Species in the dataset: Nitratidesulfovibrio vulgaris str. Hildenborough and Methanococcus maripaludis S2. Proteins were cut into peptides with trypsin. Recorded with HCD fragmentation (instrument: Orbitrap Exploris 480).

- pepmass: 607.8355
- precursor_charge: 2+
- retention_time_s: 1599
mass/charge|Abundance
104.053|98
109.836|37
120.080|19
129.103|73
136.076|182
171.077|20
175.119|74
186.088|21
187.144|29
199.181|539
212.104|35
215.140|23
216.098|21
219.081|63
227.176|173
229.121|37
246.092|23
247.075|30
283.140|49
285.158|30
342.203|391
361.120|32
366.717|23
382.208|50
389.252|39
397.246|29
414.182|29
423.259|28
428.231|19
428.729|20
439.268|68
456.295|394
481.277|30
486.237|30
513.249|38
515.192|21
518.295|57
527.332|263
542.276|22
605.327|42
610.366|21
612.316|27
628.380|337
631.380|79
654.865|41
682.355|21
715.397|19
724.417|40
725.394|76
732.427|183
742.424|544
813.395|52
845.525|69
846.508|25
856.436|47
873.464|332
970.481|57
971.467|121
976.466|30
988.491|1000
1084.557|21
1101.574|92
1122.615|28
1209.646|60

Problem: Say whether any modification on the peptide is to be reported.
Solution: Modifications to report: none.

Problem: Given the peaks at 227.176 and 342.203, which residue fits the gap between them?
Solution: The difference is 115.027, which corresponds to aspartate (D), residue mass 115.027.

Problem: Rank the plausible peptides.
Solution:
  LLDMNTAPAIR, secure

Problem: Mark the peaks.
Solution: 104.053: M immonium, 175.119: y1, 199.181: a2, 216.098: NT internal, 219.081: DM-CO internal, 227.176: b2, 229.121: LD internal, 246.092: MN internal, 247.075: DM internal, 342.203: b3, 361.120: DMN internal, 428.231: y8-H2O^2+, 428.729: y8-H2O^2+ iso1, 439.268: y4-NH3, 456.295: y4, 486.237: y9-NH3^2+, 527.332: y5, 610.366: y6-H2O, 628.380: y6, 724.417: y7-H2O, 725.394: y7-NH3, 742.424: y7, 873.464: y8, 970.481: y9-H2O, 971.467: y9-NH3, 988.491: y9, 1084.557: y10-NH3, 1101.574: y10
Another precursor seems to contribute: MPNAVVSGGYLTLENKK, 3+, precursor 607.66. Ions: 389.252: y3, 414.182: b4, 513.249: b5, 518.295: y4, 612.316: b6, 631.380: y5, 732.427: y6, 813.395: b9, 1122.615: y10, 1209.646: y11